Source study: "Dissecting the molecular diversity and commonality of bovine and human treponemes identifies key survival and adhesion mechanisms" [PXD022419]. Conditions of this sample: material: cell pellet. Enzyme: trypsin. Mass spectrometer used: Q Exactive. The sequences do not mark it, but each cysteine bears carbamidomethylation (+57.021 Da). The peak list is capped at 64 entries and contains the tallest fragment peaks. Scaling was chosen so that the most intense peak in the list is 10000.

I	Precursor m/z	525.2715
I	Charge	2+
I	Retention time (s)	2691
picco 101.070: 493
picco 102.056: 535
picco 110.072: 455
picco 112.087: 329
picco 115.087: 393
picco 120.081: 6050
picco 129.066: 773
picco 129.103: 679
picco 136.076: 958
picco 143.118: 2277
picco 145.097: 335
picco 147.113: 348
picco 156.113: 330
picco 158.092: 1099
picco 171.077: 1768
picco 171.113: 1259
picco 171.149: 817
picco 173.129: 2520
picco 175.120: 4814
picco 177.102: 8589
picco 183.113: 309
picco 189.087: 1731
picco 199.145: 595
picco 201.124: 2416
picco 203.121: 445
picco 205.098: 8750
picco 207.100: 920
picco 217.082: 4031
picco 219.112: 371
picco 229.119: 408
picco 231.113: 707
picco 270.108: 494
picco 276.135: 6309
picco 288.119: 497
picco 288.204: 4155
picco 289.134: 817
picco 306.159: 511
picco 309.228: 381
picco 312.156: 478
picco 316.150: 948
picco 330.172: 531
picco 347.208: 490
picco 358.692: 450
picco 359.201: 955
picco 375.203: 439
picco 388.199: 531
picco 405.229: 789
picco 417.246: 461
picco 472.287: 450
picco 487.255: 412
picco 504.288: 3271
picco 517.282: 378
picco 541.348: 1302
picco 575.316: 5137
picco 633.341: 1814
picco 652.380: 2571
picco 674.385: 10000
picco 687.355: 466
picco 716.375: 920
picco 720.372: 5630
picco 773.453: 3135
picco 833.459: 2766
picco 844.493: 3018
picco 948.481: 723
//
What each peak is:
y1: 175.120
y2: 306.159
y3: 405.229
y5: 633.341
y6: 720.372
y7: 833.459
y8: 948.481
b2: 217.082
y1-NH3: 158.092
y2-NH3: 289.134
y3-NH3: 388.199
b3-H2O: 312.156
a2: 189.087
int DLS: 316.150
Imm-E: 102.056
Imm-R-NH3: 112.087
Shortlist:
#1 TDLSEVVMR | high
PTMs: none
Molecular formula: C43H76N12O16S
Bonds covered: 7 of 8
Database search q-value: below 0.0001
Precursor neutral mass: 1048.528 Da
Stretches of unproven order: E5-V6